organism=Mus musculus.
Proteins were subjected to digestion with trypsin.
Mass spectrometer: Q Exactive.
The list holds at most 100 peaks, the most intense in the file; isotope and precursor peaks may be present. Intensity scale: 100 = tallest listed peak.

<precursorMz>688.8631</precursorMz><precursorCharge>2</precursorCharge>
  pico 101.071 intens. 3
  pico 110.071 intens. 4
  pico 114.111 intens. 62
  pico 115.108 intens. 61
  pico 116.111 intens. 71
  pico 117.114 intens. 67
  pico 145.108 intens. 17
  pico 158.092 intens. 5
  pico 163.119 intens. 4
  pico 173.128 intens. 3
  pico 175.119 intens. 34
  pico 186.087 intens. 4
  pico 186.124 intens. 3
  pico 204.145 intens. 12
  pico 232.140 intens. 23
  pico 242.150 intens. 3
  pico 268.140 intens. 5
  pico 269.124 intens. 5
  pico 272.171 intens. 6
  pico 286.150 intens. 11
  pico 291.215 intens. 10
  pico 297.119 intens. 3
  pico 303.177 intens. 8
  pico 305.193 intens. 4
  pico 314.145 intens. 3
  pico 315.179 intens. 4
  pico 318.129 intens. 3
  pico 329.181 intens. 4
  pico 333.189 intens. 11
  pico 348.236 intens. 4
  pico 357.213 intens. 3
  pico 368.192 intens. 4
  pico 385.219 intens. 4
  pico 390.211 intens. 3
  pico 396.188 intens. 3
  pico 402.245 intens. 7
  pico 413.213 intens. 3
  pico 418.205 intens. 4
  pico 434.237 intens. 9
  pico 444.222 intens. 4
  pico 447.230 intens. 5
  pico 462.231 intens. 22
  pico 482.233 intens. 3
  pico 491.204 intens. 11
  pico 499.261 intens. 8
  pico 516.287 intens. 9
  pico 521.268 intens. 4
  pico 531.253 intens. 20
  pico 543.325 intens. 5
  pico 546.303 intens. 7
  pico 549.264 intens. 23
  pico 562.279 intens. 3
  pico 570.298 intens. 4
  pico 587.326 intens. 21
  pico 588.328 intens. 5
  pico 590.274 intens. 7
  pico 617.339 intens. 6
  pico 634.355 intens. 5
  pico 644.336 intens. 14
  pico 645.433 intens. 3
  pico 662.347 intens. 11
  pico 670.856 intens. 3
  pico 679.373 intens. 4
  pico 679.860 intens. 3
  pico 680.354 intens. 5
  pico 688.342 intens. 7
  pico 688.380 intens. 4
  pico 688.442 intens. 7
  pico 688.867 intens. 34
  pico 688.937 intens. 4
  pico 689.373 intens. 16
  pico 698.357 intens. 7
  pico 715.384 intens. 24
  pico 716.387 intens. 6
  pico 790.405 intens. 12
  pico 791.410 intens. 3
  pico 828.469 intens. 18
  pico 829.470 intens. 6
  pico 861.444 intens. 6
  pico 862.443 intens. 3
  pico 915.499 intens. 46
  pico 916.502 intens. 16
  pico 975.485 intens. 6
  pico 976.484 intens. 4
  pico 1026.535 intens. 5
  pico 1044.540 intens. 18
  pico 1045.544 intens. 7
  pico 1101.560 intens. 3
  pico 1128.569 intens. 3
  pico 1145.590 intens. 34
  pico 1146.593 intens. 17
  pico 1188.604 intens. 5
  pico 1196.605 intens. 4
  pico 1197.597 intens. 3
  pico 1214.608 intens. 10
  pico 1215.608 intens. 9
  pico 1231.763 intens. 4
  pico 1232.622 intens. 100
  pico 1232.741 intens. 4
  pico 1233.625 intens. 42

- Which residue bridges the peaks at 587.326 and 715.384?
  The spacing of 128.058 matches glutamine (Q), whose residue mass is 128.059.

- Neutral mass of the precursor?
  Evaluating 2 × (m/z − 1.00728) gives 1375.712 Da.

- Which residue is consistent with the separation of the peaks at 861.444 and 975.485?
  Observed difference: 114.041. Matching residue: asparagine (N). Residue mass: 114.043.

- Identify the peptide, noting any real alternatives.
  - (+144.10)-STESLQANVQR - secure

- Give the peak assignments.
  y1 +R: 175.119
y2 +Q: 303.177
y3 +V: 402.245
y4 +N: 516.287
y5 +A: 587.326
y6 +Q: 715.384
y7 +L: 828.469
y8 +S: 915.499
y9 +E: 1044.540
y10 +T: 1145.590
b1 +(+144.10)-S: 232.140
b2 +T: 333.189
b3 +E: 462.231
b4 +S: 549.264
b5 +L: 662.347
b6 +Q: 790.405
b7 +A: 861.444
b8 +N: 975.485
y1-NH3: 158.092
y2-NH3: 286.150
y3-NH3: 385.219
y4-NH3: 499.261
y5-NH3: 570.298
y6-NH3: 698.357
y9-H2O: 1026.535
y10-NH3: 1128.569
b2-H2O: 315.179
b3-H2O: 444.222
b4-H2O: 531.253
b5-H2O: 644.336
a1: 204.145
a2: 305.193
a3: 434.237
a4: 521.268
a5: 634.355
p-H2O(2+): 679.860
p-NH3(2+): 680.354
p(2+): 688.867
internal AN: 186.087
internal LQ: 242.150
internal QAN: 314.145
internal TES: 318.129
internal SLQ: 329.181
internal QANV: 413.213
imm. Q: 101.071
whole tag: 145.108
reporter ion: 114.111
reporter ion: 115.108
reporter ion: 116.111
reporter ion: 117.114
y5 iso1: 588.328
p(2+) iso1: 689.373
y6 iso1: 716.387
b6 iso1: 791.410
y7 iso1: 829.470
b7 iso1: 862.443
y8 iso1: 916.502
b8 iso1: 976.484
y9 iso1: 1045.544
y10 iso1: 1146.593

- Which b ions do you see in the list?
  b1, b2, b3, b4, b5, b6, b7 and b8.

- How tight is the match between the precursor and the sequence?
  Calculated m/z 688.8661 implies an error of -4.4 ppm.